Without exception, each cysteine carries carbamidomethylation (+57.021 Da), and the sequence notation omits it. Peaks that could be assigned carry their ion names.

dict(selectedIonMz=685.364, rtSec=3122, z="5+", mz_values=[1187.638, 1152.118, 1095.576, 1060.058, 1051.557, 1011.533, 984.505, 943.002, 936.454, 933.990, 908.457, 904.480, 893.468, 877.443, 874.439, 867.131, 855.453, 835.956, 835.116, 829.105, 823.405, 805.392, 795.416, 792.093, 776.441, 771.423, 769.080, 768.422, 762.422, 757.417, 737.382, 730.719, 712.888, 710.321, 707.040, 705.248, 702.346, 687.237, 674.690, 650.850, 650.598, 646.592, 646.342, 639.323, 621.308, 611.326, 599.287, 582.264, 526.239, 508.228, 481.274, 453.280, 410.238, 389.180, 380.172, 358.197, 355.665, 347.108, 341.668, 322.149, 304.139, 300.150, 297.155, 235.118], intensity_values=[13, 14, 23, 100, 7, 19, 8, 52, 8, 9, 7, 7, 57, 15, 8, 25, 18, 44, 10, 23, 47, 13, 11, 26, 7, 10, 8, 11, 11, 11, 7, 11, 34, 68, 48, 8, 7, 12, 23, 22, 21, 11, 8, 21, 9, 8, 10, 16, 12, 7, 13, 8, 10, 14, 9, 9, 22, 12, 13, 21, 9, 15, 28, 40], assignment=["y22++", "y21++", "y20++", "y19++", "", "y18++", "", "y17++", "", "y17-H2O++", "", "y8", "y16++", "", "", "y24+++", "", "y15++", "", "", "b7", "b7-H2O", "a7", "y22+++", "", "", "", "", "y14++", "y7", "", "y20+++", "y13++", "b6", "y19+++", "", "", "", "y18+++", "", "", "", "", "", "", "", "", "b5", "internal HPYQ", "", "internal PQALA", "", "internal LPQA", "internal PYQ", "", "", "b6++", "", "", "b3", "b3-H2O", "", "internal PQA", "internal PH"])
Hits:
- SPHPYQLPQALAPHVDFVGGLHRFPPTSSLR isolated at M+1 [0.90]
Chemical formula: C158H237N45O41
Calculated monoisotopic mass: 3420.7844 Da
Explained intensity: 71%
Backbone bonds with an ion: 16 of 30
Measured neutral mass: 3421.784 Da (M+1 peak)
Order not shown by the fragments: S1-H3, P4-Y5, P8-Q9, G19-R23, P25-R31

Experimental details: Source organism: Homo sapiens. Sample details: strain: MDA-MB-231; material: conditioned medium (secretome); method: SILAC, Q Exactive. Cleavage enzyme: trypsin. Fragmentation: HCD.